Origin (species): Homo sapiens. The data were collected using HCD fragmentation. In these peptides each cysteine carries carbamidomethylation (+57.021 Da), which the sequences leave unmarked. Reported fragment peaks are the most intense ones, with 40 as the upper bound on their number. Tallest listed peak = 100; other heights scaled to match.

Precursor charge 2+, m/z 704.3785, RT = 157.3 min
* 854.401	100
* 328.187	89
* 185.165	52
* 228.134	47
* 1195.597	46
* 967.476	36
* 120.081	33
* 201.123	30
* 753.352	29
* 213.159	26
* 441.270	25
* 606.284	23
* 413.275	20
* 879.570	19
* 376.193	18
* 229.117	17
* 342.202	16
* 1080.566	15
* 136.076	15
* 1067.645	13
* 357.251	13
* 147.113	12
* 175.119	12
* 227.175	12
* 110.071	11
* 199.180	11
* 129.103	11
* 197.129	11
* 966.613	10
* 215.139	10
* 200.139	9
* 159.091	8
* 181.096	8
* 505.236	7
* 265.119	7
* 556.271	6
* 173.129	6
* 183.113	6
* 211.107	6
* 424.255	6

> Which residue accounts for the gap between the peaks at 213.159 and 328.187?
The distance between the peaks is 115.028, which fits the residue mass of aspartate (D), 115.027.

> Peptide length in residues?
Peptide length = 13 residues.

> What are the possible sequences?
IVDLITFTEGSGR [99%]

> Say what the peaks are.
- 175.119: y1
- 376.193: y4
- 505.236: y5
- 606.284: y6
- 753.352: y7
- 854.401: y8
- 967.476: y9
- 1080.566: y10
- 1195.597: y11
- 213.159: b2
- 328.187: b3
- 441.270: b4
- 185.165: a2
- 413.275: a4
- 197.129: int IT-H2O
- 199.180: int LI-CO
- 201.123: int DL-CO
- 215.139: int IT
- 227.175: int LI
- 229.117: int DL
- 342.202: int DLI
- 120.081: F immonium

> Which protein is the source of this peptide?
Interferon regulatory factor 3 (IRF3, Q14653), residues 326 to 338.

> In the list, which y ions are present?
y1, y4, y5, y6, y7, y8, y9, y10 and y11.

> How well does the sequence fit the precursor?
That is an error of +1.4 ppm, since the calculated m/z is 704.3775.

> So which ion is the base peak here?
The ion at m/z 854.401 is y8, corresponding to the last 8 residues (TFTEGSGR), charge 1+.